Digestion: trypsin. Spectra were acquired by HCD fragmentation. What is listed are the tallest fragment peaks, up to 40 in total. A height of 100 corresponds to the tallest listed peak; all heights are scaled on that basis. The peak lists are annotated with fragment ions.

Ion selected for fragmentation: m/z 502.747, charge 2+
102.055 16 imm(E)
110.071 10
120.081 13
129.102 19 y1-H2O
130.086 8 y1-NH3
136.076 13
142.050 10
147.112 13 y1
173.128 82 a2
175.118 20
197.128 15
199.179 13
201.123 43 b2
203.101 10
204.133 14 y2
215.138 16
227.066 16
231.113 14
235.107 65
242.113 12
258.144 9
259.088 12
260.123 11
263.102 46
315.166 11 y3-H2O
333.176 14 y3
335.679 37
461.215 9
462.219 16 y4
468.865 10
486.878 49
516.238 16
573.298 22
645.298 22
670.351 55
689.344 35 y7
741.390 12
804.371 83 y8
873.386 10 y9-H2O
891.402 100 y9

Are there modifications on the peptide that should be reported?
Yes. Mods: deamidation on N3.

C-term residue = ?
K, lysine.

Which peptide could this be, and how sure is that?
ISN(deam)GGLEEGK
Posterior probability: 99%
Close rivals: none

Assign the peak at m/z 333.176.
Identity of m/z 333.176: y3 - the last 3 residues (EGK), charge 1+.

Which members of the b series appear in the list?
b2.

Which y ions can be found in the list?
y1, y2, y3, y4, y7, y8 and y9.

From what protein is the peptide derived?
Ubiquitin-like modifier-activating enzyme 5 (UBA5, Q9GZZ9), residues 164 to 173.